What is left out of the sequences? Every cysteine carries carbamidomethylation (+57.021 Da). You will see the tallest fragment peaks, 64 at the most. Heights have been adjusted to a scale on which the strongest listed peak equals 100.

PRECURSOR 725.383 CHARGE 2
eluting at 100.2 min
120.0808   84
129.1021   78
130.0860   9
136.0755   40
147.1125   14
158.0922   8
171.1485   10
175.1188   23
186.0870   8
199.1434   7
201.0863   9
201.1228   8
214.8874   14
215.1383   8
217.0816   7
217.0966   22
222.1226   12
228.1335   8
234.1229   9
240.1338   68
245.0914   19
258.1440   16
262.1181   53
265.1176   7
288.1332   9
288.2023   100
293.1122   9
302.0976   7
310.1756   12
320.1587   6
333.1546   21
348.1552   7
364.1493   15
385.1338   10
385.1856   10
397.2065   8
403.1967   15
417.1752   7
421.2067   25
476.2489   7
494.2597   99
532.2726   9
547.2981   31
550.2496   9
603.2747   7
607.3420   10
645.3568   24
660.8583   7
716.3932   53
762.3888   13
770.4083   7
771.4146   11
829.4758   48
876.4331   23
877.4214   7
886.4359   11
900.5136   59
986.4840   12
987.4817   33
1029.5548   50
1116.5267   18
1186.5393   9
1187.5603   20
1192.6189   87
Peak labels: immonium Y (136.0755) | y1-NH3 (158.0922) | y1 (175.1188) | internal EA (201.0863) | b2-H2O (240.1338) | b2 (258.1440) | internal YE-CO (265.1176) | y2 (288.2023) | internal YE (293.1122) | internal YEA (364.1493) | b3-H2O (403.1967) | b3 (421.2067) | y4 (532.2726) | b4 (550.2496) | b5-H2O (603.2747) | y5 (645.3568) | y11++ (660.8583) | y6 (716.3932) | y7 (829.4758) | y8 (900.5136) | y9 (1029.5548) | y10 (1192.6189)
ID: EKYEALAIEDIR
Estimated probability: 99%
PTMs: none
Molecular formula: C64H104N16O22
Monoisotopic mass: 1448.7511 Da
Share of listed intensity explained: 47%
Bonds covered: 10 of 11
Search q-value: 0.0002
Apparently also in the isolation window: FNAETDYLPSYK (2+, m/z 724.34): y1 (147.1125) | b2 (262.1181) | y2 (310.1756) | b3 (333.1546) | y3 (397.2065) | y4 (494.2597) | y5 (607.3420) | y6 (770.4083) | y8 (986.4840)

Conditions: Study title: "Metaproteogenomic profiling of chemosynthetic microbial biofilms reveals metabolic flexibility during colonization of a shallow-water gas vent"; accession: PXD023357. The sample: organism: microbial mat metagenome (Epsilon- and Gammaproteobacteria); material: filamentous microbial biofilm; setting: shallow-water marine gas vent, about 3 m depth; extract: total protein, Laemmli buffer and urea, in-gel trypsin digest; method: label-free nanoLC-MS/MS, C18, Q Exactive HF, data-dependent acquisition. Protein cleavage by trypsin.